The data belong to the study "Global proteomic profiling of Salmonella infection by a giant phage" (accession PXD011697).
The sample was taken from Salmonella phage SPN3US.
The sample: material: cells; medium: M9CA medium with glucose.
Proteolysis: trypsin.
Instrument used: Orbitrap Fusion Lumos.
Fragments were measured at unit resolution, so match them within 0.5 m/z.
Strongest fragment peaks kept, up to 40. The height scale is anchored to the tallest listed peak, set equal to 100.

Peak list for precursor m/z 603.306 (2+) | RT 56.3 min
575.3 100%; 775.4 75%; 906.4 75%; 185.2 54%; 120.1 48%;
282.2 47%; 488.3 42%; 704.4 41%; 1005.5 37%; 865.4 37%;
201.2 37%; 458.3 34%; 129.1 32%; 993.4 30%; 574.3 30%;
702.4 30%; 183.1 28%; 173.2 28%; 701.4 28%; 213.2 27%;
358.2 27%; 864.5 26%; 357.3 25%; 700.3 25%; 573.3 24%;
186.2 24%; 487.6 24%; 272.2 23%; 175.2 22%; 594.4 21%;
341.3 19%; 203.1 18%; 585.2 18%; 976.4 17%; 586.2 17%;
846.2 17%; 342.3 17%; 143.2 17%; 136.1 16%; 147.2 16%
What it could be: {"VTVMAMDSVPR": 0.99}
Mods: none
Molecular formula: C50H88N14O16S2
Calculated mass: 1204.5944 Da
Explained intensity: 39%
Order not shown by the fragments: V1-T2, S8-P10
Peak annotations:
175.2 → y1
458.3 → y4
573.3 → y5
704.4 → y6
775.4 → y7
906.4 → y8
1005.5 → y9
201.2 → b2
183.1 → b2-H2O
282.2 → b3-H2O
173.2 → a2
272.2 → y2 or a3
594.4 → precursor-H2O++